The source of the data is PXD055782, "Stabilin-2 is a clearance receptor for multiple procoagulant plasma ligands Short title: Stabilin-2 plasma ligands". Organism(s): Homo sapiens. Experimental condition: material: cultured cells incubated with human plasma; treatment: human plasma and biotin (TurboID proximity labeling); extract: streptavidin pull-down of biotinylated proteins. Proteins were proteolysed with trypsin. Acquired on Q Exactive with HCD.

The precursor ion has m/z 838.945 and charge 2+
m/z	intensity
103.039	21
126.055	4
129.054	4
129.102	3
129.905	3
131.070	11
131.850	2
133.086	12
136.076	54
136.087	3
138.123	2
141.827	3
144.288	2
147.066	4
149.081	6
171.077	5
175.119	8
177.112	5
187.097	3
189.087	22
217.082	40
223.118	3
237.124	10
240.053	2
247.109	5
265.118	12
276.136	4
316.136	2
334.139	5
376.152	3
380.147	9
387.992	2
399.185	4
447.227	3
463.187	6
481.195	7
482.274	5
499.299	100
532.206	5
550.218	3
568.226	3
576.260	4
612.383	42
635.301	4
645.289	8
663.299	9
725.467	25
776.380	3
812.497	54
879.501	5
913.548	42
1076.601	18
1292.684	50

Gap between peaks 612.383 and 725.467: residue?
The step is 113.084; leucine or isoleucine (L/I) has residue mass 113.084 and matches it.

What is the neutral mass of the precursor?
1675.875 Da, obtained as 2 × (m/z − 1.00728).

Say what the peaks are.
- 136.076: imm. Y
- 171.077: int(TS-H2O)
- 175.119: y1
- 189.087: int(TS)
- 217.082: int(SE)
- 237.124: int(YT-CO)
- 247.109: int(YT-H2O)
- 265.118: int(YT)
- 380.147: int(SEY)
- 481.195: int(SEYT)
- 482.274: y4-NH3
- 499.299: y4
- 612.383: y5
- 725.467: y6
- 812.497: y7
- 913.548: y8
- 1076.601: y9
- 1292.684: y11

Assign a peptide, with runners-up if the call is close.
LDRSEYTSLIPNLR, 90%

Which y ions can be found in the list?
y1, y4, y5, y6, y7, y8, y9 and y11.